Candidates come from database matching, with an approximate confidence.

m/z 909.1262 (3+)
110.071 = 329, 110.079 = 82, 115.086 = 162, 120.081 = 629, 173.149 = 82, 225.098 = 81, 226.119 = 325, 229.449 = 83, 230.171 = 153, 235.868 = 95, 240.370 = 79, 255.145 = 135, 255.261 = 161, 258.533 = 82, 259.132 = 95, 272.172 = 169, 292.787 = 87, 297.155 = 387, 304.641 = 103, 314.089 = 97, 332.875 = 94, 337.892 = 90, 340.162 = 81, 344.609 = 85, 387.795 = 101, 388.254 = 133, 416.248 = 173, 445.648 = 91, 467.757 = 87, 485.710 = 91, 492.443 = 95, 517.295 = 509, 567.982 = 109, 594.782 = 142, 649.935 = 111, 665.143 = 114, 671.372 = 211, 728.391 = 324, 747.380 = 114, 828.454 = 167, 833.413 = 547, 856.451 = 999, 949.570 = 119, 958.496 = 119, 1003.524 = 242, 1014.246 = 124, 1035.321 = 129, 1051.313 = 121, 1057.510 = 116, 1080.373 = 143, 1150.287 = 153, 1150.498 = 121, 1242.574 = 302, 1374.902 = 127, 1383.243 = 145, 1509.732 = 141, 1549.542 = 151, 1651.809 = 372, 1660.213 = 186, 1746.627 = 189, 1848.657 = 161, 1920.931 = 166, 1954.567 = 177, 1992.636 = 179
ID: (tmt)-WTPGGQFAPQALGQSHSSSVSNPR (90%)
Mods: a TMT 6/10/11-plex tag on the N-terminus | Precursor error: -0.1 ppm | Share of listed intensity explained: 55% | Backbone bonds with an ion: 11 of 23 | Measured neutral mass: 2724.357 Da | Residues whose order the peaks leave open: P3-G4, P9-L12, G13-Q14, S15-H16, S17-N22, P23-R24
Peak assignments:
110.071,immonium H
120.081,immonium F
225.098,internal SH
226.119,internal PQ
230.171,cleaved tag
255.145,y2-NH3
272.172,y2
297.155,internal APQ
340.162,internal PGGQ
388.254,a1
416.248,b1
517.295,b2
671.372,b4
728.391,b5
828.454,a6
833.413,y8
856.451,b6
1003.524,b7
1057.510,y10
1242.574,y12
1651.809,y16

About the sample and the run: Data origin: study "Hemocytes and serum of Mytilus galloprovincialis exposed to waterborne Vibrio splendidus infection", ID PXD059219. The sample was taken from Mytilus galloprovincialis. Conditions of this sample: run type: fraction series; material: hemocytes; tmt mix: 5 control and 5 Vibrio splendidus infected pools; fraction: high pH fraction 8. Protease used: trypsin. The instrument in this experiment was LTQ Orbitrap Elite.